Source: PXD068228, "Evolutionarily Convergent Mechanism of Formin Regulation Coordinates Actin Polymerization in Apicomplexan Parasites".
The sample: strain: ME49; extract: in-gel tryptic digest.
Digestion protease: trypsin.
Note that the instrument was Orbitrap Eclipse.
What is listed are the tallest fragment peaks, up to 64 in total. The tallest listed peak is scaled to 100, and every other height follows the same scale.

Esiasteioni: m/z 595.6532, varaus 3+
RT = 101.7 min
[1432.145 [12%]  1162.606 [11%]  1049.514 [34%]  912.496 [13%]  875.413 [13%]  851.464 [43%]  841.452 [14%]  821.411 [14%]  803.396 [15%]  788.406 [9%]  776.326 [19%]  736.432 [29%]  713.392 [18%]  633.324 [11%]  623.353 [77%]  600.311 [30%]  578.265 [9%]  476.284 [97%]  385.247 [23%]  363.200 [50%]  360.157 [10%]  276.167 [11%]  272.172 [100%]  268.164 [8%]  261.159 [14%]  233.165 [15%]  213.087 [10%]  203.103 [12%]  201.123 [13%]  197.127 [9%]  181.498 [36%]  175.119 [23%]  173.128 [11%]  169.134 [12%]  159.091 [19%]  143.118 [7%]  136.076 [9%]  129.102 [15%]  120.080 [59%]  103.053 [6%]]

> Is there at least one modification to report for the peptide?
No, none to report.

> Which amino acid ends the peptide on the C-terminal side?
Arginine (R)

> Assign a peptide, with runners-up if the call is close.
DKLEFTSLDLFLSTR - 99%

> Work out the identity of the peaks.
120.080 imm. F; 173.128 internal SL-CO; 175.119 y1; 201.123 internal SL; 233.165 internal LF-CO; 261.159 internal LF; 276.167 y2; 363.200 y3; 476.284 y4; 623.353 y5; 633.324 b5; 736.432 y6; 803.396 b7-H2O; 821.411 b7; 851.464 y7; 1049.514 b9; 1162.606 b10
Apparently also in the isolation window: TEWPDFVAQIVNDPR (3+, m/z 596.30): 272.172 y2; 600.311 y5; 713.392 y6; 776.326 b6; 841.452 y7; 912.496 y8